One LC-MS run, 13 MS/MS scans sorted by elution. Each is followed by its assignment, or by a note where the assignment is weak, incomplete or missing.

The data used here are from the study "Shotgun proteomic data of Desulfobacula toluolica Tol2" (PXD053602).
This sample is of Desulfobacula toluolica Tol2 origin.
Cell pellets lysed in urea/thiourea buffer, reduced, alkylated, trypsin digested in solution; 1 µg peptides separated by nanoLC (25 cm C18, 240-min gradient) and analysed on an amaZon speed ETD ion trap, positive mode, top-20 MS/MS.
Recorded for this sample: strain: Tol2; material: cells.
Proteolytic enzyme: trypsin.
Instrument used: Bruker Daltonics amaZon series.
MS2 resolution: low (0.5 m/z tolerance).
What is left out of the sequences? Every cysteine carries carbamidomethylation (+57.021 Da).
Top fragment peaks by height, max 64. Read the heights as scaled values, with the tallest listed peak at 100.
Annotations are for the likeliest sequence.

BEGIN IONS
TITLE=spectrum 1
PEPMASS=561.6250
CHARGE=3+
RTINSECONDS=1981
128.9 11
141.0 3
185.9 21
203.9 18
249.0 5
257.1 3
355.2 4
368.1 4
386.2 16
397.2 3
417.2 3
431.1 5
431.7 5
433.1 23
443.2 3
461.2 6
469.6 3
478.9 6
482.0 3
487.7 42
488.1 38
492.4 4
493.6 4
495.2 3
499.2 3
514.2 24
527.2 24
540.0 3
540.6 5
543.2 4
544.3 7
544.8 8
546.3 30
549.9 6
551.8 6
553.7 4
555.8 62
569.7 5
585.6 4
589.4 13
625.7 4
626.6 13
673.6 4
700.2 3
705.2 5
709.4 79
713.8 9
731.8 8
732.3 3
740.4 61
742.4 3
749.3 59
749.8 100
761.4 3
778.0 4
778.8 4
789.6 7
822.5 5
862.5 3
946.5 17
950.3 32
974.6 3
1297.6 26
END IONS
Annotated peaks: 203.9 -> y2 | 433.1 -> y4 | 546.3 -> y5 | 709.4 -> y6 | 355.2 -> y6++ | 1297.6 -> y11 | 713.8 -> y12++ | 749.8 -> y13++ | 257.1 -> b3 | 128.9 -> b3++ | 386.2 -> b4 | 514.2 -> b5 | 431.1 -> b8++ | 487.7 -> b9++ | 625.7 -> b11++ | 740.4 -> b13++ | 368.1 -> b4-H2O | 946.5 -> a9 | 731.8 -> b13-NH3++ or b13-H2O++ | 555.8 -> parent-H2O+++
Sequences that fit:
#1 GKAEKPSYIYINN[Deamidated]GK	near certain, 98%
Theoretical neutral mass: 1681.8675 Da; Mass error: -8.5 ppm; Stretches of unproven order: G1-K2, P6-Y8, N12-N13, G14-K15

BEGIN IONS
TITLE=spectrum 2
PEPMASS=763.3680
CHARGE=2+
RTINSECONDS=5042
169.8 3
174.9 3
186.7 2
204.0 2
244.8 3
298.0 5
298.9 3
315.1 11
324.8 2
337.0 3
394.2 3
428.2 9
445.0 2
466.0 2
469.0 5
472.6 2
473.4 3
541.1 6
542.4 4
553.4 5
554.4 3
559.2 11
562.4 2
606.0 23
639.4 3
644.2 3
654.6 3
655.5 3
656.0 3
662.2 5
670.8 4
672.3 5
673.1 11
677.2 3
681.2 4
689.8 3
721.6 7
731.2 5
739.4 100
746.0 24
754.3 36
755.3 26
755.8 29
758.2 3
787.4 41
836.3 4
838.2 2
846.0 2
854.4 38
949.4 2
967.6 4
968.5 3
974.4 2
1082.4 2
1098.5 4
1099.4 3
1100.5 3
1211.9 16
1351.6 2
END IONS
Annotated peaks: 553.4 -> y4 | 739.4 -> y6 | 854.4 -> y7 | 967.6 -> y8 | 1098.5 -> y9 | 315.1 -> b2 | 428.2 -> b3 | 559.2 -> b4 | 672.3 -> b5 | 787.4 -> b6 | 1351.6 -> b11 | 836.3 -> y7-H2O | 949.4 -> y8-H2O | 754.3 -> parent-H2O++ | 968.5 -> y8 iso1 | 1099.4 -> y9 iso1
Sequences that fit:
#1 WQIMIN[Deamidated]GESYKR	near certain, 99%
Theoretical neutral mass: 1524.7395 Da; Mass error: -11.8 ppm; Stretches of unproven order: W1-Q2, G7-E8, S9-K11

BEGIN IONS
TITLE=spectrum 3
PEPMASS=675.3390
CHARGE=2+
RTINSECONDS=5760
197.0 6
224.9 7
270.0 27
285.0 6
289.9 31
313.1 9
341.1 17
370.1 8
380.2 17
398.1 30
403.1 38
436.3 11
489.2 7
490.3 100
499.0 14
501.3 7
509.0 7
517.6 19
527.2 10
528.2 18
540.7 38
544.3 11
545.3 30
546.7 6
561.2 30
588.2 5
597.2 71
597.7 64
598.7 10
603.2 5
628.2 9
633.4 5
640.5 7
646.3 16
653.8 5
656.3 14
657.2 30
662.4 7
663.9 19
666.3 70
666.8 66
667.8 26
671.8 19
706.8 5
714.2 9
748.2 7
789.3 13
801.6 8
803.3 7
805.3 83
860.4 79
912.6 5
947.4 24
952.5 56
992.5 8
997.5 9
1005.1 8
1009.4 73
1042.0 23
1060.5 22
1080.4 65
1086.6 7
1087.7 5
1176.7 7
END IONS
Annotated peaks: 289.9 -> y2 | 403.1 -> y3 | 490.3 -> y4 | 561.2 -> y5 | 805.3 -> y7 | 952.5 -> y8 | 1009.4 -> y9 | 1080.4 -> y10 | 540.7 -> y10++ | 597.2 -> y11++ | 270.0 -> b3 | 341.1 -> b4 | 398.1 -> b5 | 545.3 -> b6 | 789.3 -> b8 | 860.4 -> b9 | 947.4 -> b10 | 1060.5 -> b11 | 992.5 -> y9-NH3 | 380.2 -> b5-H2O | 527.2 -> b6-H2O | 656.3 -> b7-H2O | 313.1 -> a4 | 370.1 -> a5 | 646.3 -> a7 | 666.3 -> parent-H2O++
Sequences that fit:
#1 GVIAGFEN[Deamidated]ASLDR	near certain, 99%
Theoretical neutral mass: 1348.6623 Da; Mass error: +0.9 ppm; Stretches of unproven order: G1-V2, E7-N8, D12-R13

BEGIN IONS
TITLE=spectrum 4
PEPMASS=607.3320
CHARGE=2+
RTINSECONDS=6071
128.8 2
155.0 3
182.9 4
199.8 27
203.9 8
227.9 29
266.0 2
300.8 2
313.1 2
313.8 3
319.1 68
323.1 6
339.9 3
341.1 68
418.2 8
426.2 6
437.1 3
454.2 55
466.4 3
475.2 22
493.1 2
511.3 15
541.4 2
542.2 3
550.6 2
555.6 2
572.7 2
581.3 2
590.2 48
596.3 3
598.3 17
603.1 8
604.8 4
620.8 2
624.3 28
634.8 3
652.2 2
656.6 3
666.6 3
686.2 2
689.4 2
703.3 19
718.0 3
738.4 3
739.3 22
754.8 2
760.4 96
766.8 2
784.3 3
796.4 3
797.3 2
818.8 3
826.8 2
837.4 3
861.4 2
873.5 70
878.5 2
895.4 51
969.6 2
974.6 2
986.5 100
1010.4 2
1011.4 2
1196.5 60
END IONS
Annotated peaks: 319.1 -> y3 | 418.2 -> y4 | 475.2 -> y5 | 590.2 -> y6 | 703.3 -> y7 | 760.4 -> y8 | 873.5 -> y9 | 986.5 -> y10 | 227.9 -> b2 | 341.1 -> b3 | 454.2 -> b4 | 511.3 -> b5 | 624.3 -> b6 | 739.3 -> b7 | 796.4 -> b8 | 895.4 -> b9 | 1010.4 -> b10 | 686.2 -> y7-NH3 | 323.1 -> b3-H2O | 878.5 -> b9-NH3 | 313.1 -> a3 | 426.2 -> a4 | 596.3 -> a6 | 598.3 -> parent-H2O++
Sequences that fit:
#1 NIIIGIDGVN[Deamidated]GK	near certain, 98%
Theoretical neutral mass: 1212.6714 Da; Mass error: -18.1 ppm; Stretches of unproven order: N1-I2, G11-K12

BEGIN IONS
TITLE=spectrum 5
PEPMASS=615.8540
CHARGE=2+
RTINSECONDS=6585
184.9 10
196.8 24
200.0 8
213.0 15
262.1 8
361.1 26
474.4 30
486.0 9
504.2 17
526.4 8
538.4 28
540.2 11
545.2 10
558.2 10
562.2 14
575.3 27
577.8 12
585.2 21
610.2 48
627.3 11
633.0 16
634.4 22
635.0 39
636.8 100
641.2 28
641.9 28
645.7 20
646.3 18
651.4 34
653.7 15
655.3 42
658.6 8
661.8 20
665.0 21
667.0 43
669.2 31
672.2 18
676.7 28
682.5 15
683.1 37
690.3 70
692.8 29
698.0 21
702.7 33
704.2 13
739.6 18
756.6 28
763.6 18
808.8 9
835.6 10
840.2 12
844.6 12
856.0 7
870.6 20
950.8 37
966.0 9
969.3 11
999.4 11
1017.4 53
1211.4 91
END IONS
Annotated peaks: 262.1 -> y2 | 361.1 -> y3 | 474.4 -> y4 | 575.3 -> y5 | 704.2 -> y6 | 1017.4 -> y9 | 213.0 -> b2 | 526.4 -> b5 | 655.3 -> b6 | 756.6 -> b7 | 558.2 -> y5-NH3 | 999.4 -> y9-H2O
Sequences that fit:
#1 VIAELETLVDK with an M+1 precursor	near certain, 99%
Theoretical neutral mass: 1228.6915 Da; Stretches of unproven order: V1-I2, A3-L5, D10-K11

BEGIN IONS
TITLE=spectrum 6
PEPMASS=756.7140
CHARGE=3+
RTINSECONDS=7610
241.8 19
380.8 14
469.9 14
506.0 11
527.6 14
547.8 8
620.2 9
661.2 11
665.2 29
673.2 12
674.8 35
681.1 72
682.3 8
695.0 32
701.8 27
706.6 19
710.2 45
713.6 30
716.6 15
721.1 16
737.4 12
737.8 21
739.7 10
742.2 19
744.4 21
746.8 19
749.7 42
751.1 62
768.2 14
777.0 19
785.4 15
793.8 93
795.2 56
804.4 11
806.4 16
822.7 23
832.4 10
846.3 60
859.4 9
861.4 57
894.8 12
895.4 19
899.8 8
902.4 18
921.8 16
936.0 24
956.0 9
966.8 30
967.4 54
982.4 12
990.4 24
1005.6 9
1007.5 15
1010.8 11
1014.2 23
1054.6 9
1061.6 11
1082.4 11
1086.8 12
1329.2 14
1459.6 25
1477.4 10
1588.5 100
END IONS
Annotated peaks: 681.1 -> y6 | 665.2 -> y11++ | 899.8 -> y16++ | 1014.2 -> y18++ | 737.4 -> b7 | 737.8 -> b13++ | 967.4 -> b17++ | 1010.8 -> b18++ | 785.4 -> b14-H2O++ | 822.7 -> y14++ or b15++ | 1054.6 -> y9 or b10 | 1061.6 -> b19++ or y19-H2O++ | 751.1 -> parent-H2O+++ | 682.3 -> y6 iso1
Sequences that fit:
#1 KLEVGPIMAN[Deamidated]CFILGCESTK	toss-up, 60%
#2 KLEVGPIMANCFILGCESTK with an M+1 precursor	long shot, 25%
A deamidated peptide is hard to tell from a heavier isotope of the unmodified one.

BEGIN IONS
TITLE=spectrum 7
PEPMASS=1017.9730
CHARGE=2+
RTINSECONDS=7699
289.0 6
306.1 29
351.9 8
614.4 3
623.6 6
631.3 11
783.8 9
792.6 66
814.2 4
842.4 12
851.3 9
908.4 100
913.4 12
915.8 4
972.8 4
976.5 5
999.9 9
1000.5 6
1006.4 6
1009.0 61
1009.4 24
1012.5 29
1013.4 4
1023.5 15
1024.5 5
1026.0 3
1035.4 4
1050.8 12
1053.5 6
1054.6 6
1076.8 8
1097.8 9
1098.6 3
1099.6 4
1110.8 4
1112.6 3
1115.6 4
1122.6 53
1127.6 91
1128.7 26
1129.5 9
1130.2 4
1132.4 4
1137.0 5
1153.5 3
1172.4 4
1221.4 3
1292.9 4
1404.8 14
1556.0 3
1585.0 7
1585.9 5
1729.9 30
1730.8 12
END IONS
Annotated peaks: 306.1 -> y2 | 631.3 -> y5 | 851.3 -> y7 | 908.4 -> y8 | 1023.5 -> y9 | 1122.6 -> y10 | 1221.4 -> y11 | 792.6 -> y14++ | 842.4 -> y15++ | 814.2 -> b7 | 913.4 -> b8 | 1012.5 -> b9 | 1127.6 -> b10 | 1404.8 -> b13 | 1729.9 -> b16 | 289.0 -> y2-NH3 | 614.4 -> y5-NH3 | 1006.4 -> y9-NH3 | 783.8 -> y14-H2O++ | 1099.6 -> a10 | 1009.0 -> parent-H2O++ | 1013.4 -> b9 iso1 | 1024.5 -> y9 iso1 | 1128.7 -> b10 iso1 | 1730.8 -> b16 iso1
Sequences that fit:
#1 GFFVPEHVVN[Deamidated]GGYPLDMR	near certain, 99%
Theoretical neutral mass: 2033.9669 Da; Mass error: -17.4 ppm; Stretches of unproven order: G1-F3, P5-H7, G12-Y13, P14-D16, M17-R18

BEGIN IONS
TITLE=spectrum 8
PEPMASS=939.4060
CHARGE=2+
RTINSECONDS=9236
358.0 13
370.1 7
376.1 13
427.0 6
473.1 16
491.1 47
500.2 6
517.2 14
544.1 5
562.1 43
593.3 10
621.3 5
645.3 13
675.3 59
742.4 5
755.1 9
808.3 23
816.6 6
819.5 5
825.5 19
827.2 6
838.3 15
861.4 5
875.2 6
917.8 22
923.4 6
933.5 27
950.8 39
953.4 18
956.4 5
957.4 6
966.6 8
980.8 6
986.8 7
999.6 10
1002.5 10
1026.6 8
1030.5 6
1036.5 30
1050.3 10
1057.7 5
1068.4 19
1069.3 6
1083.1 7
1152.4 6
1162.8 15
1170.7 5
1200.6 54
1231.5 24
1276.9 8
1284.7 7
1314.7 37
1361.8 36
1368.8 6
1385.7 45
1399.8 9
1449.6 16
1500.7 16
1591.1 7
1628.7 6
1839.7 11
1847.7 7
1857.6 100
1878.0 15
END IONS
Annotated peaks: 376.1 -> y3 | 491.1 -> y4 | 562.1 -> y5 | 675.3 -> y6 | 838.3 -> y7 | 953.4 -> y8 | 1068.4 -> y9 | 1231.5 -> y10 | 1449.6 -> y12 | 645.3 -> b6 | 808.3 -> b7 | 923.4 -> b8 | 1314.7 -> b11 | 1385.7 -> b12 | 1500.7 -> b13 | 1628.7 -> b14 | 473.1 -> y4-H2O | 1050.3 -> y9-H2O | 1069.3 -> y9 iso1
Sequences that fit:
#1 LALESMYDDYLADQDN with an M+2 precursor	near certain, 99%
Theoretical neutral mass: 1874.7880 Da; Stretches of unproven order: L1-E4, S5-M6, D15-N16

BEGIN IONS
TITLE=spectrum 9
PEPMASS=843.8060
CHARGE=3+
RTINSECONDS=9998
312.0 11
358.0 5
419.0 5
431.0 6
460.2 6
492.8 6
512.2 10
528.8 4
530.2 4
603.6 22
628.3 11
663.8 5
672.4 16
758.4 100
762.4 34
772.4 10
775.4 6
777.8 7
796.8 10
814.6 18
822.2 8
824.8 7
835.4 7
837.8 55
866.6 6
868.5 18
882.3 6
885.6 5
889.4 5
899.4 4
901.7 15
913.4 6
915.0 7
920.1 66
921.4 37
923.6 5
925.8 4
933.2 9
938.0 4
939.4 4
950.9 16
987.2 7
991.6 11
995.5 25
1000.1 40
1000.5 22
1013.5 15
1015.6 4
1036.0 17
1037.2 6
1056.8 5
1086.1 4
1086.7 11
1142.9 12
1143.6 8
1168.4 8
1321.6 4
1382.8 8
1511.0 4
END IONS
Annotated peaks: 628.3 -> y6 | 1321.6 -> y12 | 758.4 -> y14++ | 920.1 -> y17++ | 1000.5 -> y18++ | 1036.0 -> y19++ | 1086.1 -> y20++ | 1142.9 -> y21++ | 762.4 -> y21+++ | 530.2 -> b5 | 1013.5 -> b9 | 796.8 -> b14++ | 901.7 -> b16++ | 950.9 -> b17++ | 512.2 -> b5-H2O | 672.4 -> b6-H2O | 995.5 -> b9-H2O | 837.8 -> parent-H2O+++
Sequences that fit:
#1 MILTACPILPPDLRPLVPLEGGR with an M+1 precursor	near certain, 99%
Theoretical neutral mass: 2527.4019 Da; Stretches of unproven order: M1-I2, P7-L9, D12-R14, P15-L16, P18-R23

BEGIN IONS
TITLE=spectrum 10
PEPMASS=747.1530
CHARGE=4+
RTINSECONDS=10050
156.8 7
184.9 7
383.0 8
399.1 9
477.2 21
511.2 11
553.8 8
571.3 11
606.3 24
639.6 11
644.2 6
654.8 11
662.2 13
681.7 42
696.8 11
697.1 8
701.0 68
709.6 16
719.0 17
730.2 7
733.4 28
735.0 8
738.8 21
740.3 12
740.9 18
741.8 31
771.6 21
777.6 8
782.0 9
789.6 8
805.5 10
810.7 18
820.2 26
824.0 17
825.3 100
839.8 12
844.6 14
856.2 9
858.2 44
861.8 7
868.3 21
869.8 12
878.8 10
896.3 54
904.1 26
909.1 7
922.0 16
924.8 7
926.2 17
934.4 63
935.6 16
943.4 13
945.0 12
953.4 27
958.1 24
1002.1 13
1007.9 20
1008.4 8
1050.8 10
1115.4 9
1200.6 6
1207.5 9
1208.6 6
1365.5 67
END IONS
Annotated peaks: 571.3 -> y5 | 953.4 -> y9 | 477.2 -> y9++ | 654.8 -> y12++ | 1365.5 -> y13 | 740.3 -> y14++ | 839.8 -> y16++ | 606.3 -> y17+++ | 681.7 -> y19+++ | 825.3 -> y23+++ | 858.2 -> y24+++ | 934.4 -> y26+++ | 958.1 -> y27+++ | 943.4 -> b9 | 810.7 -> b15++ | 896.3 -> b17++ | 861.8 -> b25+++
Sequences that fit:
#1 IALDVCDGVLIHSLIGNLKPGDIPAEVR with an M+1 precursor	very likely, 90%
#2 IALDVCDGVLIHSLIGN[Deamidated]LKPGDIPAEVR	long shot, 5%
A deamidated peptide is hard to tell from a heavier isotope of the unmodified one.
Theoretical neutral mass: 2983.6165 Da; Stretches of unproven order: L3-D4, C6-V9, S13-L14, L18-K19, P20-I23, P24-A25, E26-R28

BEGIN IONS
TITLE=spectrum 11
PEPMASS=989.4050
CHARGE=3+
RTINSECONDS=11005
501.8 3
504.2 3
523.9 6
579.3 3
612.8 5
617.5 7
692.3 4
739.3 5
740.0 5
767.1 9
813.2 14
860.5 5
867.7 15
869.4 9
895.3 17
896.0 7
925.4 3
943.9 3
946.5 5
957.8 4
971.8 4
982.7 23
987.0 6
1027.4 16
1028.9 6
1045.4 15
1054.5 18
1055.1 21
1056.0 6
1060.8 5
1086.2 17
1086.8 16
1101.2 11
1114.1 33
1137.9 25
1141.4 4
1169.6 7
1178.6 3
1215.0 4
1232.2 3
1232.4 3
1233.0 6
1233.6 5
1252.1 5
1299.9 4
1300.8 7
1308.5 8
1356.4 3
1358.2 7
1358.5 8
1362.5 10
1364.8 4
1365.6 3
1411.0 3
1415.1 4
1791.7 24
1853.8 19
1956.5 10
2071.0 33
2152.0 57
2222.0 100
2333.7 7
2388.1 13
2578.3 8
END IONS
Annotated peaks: 579.3 -> y5 | 739.3 -> b6 | 504.2 -> b9++ | 612.8 -> b11++ | 2388.1 -> b22 | 1252.1 -> b23++ | 1364.8 -> b13-H2O | 1137.9 -> b21-NH3++ | 1365.6 -> b13-H2O iso1
Sequences that fit:
#1 CSKHLLNGPCGGTSNSMCEISPDVDCA	very likely, 85%
#2 none of these	long shot, 15%
Theoretical neutral mass: 2965.2133 Da; Mass error: -6.8 ppm; Stretches of unproven order: C1-L6, N7-P9, C10-G11, G12-P22, V24-A27

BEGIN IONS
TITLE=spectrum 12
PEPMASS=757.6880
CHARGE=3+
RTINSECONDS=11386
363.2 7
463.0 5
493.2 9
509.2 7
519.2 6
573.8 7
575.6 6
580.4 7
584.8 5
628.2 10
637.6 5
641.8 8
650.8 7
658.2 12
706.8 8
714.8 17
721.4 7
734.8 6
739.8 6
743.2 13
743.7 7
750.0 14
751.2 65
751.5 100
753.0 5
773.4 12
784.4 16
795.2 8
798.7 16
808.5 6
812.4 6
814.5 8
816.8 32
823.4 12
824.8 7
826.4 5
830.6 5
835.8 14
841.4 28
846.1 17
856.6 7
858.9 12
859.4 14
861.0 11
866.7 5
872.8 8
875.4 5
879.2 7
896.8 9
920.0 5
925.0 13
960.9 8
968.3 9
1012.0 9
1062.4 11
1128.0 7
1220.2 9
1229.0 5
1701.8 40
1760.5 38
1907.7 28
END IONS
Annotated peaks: 509.2 -> y4 | 580.4 -> y5 | 784.4 -> y7 | 841.4 -> y8 | 846.1 -> y16++ | 968.3 -> b9 | 584.8 -> b11++ | 658.2 -> b12++ | 743.2 -> b14++ | 816.8 -> b15++ | 1760.5 -> b17 | 1907.7 -> b18 | 1012.0 -> b19++ | 1062.4 -> b20++ | 823.4 -> y8-H2O | 575.6 -> b11-H2O++ | 751.2 -> parent-H2O+++
Sequences that fit:
#1 HWLAANMSGEAFLGFGAFNTK with an M+2 precursor	near certain, 99%
Theoretical neutral mass: 2268.0786 Da; Stretches of unproven order: H1-A5, N6-G9, E10-A11

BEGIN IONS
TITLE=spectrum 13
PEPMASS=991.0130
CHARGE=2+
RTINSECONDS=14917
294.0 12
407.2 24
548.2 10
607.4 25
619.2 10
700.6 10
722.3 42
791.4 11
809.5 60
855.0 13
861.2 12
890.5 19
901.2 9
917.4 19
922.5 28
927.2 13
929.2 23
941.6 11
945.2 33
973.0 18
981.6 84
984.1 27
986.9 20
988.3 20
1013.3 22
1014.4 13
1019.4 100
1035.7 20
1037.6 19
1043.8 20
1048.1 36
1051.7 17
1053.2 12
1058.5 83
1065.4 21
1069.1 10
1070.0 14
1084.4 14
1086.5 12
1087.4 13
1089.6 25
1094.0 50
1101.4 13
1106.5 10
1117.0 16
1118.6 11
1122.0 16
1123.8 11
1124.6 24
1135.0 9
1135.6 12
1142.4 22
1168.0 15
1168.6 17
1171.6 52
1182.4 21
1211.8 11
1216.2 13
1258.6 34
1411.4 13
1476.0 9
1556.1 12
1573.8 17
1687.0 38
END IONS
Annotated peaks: 407.2 -> y3 | 607.4 -> y5 | 722.3 -> y6 | 809.5 -> y7 | 922.5 -> y8 | 1035.7 -> y9 | 1106.5 -> y10 | 945.2 -> b9 | 1058.5 -> b10 | 1171.6 -> b11 | 1258.6 -> b12 | 1573.8 -> b15 | 1687.0 -> b16 | 791.4 -> y7-H2O | 1089.6 -> y10-NH3 | 917.4 -> a9 | 981.6 -> parent-H2O++
Sequences that fit:
#1 DIAGIMLCAILSDTVIFK with an M+1 precursor	very likely, 90%
Theoretical neutral mass: 1979.0472 Da; Stretches of unproven order: D1-C8, T14-V15, F17-K18